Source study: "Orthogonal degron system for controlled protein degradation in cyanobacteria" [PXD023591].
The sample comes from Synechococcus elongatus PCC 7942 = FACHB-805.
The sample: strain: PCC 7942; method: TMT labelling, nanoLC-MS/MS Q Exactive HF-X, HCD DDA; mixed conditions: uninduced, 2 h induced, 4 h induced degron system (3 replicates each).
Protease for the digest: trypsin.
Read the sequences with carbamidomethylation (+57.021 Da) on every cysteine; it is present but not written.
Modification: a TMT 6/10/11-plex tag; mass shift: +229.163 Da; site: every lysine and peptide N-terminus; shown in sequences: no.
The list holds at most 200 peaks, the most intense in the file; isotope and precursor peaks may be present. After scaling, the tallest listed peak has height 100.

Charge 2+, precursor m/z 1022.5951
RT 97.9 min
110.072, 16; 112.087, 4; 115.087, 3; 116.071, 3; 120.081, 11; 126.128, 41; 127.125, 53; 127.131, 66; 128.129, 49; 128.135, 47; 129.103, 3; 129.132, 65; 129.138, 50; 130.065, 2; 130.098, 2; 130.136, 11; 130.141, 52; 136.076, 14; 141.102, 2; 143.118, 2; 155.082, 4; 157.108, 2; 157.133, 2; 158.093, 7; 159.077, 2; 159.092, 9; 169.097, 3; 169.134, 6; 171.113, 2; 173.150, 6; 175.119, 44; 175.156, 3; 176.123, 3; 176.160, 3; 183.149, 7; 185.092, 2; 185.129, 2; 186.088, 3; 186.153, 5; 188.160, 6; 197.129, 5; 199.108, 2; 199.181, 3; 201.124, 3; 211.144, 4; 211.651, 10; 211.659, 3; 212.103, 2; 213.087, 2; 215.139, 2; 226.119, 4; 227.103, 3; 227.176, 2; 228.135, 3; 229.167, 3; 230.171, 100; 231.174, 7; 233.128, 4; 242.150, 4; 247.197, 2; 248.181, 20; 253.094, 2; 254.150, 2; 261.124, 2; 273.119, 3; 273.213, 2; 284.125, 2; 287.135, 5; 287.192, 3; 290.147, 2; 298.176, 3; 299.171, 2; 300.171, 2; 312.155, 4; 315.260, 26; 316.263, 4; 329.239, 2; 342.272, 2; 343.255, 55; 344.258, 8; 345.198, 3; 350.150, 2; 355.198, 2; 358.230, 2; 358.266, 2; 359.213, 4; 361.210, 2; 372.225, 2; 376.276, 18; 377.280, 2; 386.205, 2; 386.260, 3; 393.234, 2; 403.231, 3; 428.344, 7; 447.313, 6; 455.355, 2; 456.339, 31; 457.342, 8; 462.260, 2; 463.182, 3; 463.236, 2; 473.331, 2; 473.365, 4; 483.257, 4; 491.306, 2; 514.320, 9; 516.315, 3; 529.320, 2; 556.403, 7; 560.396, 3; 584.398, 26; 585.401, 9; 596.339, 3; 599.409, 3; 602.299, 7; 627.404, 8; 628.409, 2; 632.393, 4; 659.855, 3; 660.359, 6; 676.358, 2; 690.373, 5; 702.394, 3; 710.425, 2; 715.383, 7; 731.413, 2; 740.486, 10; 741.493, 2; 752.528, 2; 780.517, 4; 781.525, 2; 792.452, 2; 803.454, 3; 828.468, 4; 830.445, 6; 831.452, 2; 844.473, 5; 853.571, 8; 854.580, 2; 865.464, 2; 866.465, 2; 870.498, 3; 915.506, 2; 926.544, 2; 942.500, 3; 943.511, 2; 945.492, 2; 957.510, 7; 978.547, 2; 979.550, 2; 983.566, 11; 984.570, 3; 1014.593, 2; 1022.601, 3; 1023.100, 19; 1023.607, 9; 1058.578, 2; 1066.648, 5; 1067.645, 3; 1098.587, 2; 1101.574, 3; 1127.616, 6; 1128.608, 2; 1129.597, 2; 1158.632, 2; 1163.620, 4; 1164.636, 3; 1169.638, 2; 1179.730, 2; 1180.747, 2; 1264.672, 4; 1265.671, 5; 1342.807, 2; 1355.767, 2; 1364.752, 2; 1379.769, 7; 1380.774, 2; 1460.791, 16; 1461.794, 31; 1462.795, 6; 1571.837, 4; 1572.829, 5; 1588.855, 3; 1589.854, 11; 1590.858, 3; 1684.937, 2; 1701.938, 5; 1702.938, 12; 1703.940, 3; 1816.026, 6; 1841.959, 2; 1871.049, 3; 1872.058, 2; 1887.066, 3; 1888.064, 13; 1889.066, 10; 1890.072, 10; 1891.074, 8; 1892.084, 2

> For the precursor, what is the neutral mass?
With 1.00728 as the proton mass, (m/z − 1.00728) × 2 = 2043.176 Da.

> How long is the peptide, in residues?
Residue count: 15.

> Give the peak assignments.
112.087,immonium R-NH3
126.128,tag reporter
127.125,tag reporter
127.131,tag reporter
128.129,tag reporter
128.135,tag reporter
129.132,tag reporter
129.138,tag reporter
130.136,tag reporter
130.141,tag reporter
136.076,immonium Y
157.108,y1-H2O+
158.093,y1-NH3+
159.092,immonium W
175.119,y1+
176.123,y1+ isotope
230.171,whole tag
231.174,whole tag isotope
273.119,y2-NH3+
287.135,internal TGQ
290.147,y2+
298.176,internal PVT
299.171,internal GQL
315.260,a1+
316.263,a1+ isotope
343.255,b1+
344.258,b1+ isotope
355.198,internal PVTG
386.205,y3-NH3+
403.231,y3+
428.344,a2+
456.339,b2+
457.342,b2+ isotope
463.236,internal LYW
483.257,internal PVTGQ
516.315,y4+
556.403,a3+
584.398,b3+
585.401,b3+ isotope
596.339,internal PVTGQL
702.394,y5+
752.528,a5+
780.517,b5+
781.525,b5+ isotope
865.464,y6+
866.465,y6+ isotope
978.547,y7+
979.550,y7+ isotope
1022.601,p++
1066.648,b8+
1067.645,b8+ isotope
1163.620,y9+
1179.730,b9+
1264.672,y10+
1265.671,y10+ isotope
1460.791,y12+
1571.837,y13-NH3+
1572.829,y13-NH3+ isotope
1588.855,y13+
1701.938,y14+

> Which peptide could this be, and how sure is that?
  LIQPVTGQLYWLLDR | firm, 99%

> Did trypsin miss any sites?
No site was missed.

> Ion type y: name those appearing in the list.
y1, y2, y3, y4, y5, y6, y7, y9, y10, y12, y13 and y14.

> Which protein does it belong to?
6-phosphogluconolactonase (pgl, Q31QV8), residues 219 to 233; number of other genes with the same peptide: 1.